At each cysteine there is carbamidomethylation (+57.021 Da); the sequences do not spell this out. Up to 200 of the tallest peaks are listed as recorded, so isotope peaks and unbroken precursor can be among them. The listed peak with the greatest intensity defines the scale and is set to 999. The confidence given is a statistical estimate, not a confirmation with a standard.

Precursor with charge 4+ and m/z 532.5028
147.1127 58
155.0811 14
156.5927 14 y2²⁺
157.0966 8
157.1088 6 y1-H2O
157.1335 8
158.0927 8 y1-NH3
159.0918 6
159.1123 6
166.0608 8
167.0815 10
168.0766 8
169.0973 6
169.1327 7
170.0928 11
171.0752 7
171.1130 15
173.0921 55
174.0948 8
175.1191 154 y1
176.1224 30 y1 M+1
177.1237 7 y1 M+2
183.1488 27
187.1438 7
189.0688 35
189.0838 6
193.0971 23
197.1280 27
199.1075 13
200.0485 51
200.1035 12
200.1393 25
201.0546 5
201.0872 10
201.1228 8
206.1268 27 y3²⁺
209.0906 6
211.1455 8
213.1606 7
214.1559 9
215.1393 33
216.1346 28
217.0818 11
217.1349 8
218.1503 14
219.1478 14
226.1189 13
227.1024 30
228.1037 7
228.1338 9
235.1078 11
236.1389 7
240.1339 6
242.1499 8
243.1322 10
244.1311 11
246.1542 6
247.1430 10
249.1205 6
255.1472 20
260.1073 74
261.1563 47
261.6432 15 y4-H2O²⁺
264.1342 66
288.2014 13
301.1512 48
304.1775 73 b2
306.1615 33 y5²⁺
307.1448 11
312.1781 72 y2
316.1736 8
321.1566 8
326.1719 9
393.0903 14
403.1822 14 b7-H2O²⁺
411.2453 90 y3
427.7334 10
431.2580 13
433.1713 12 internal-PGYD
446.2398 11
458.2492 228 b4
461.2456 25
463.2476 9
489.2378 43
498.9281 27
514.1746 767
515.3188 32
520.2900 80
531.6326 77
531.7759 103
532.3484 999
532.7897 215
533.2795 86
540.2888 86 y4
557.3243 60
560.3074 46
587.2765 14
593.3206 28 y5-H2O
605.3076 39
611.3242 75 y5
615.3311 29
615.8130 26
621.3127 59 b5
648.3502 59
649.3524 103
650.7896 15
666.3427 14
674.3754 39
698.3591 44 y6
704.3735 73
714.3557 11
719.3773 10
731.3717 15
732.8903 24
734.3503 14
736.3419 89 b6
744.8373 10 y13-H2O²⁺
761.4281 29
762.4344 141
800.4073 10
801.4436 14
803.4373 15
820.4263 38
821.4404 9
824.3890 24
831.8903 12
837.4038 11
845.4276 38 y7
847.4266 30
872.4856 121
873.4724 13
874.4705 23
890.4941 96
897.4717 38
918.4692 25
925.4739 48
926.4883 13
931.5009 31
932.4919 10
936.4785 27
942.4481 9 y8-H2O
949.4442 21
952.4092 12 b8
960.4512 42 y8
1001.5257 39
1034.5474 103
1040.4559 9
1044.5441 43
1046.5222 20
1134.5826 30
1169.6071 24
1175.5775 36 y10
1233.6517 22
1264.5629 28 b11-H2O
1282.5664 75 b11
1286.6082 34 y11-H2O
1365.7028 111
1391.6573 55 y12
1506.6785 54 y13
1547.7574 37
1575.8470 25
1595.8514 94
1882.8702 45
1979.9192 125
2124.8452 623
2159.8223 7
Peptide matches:
#1 RFPGYDSESKDFSAEVHR	99%
Modifications: none
Precursor mass error: +0.2 ppm
Share of listed intensity explained: 20%
Backbone bonds with an ion: 13 of 17
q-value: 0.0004
Neutral mass: 2125.982 Da
Order not shown by the fragments: R1-F2, P3-G4, S7-E8, S9-K10

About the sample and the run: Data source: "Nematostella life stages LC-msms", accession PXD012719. Sample species: Nematostella vectensis. The protease used was trypsin. Data acquired on Q Exactive. Processing: isotope clusters collapsed and converted to charge 1; other peaks left as measured.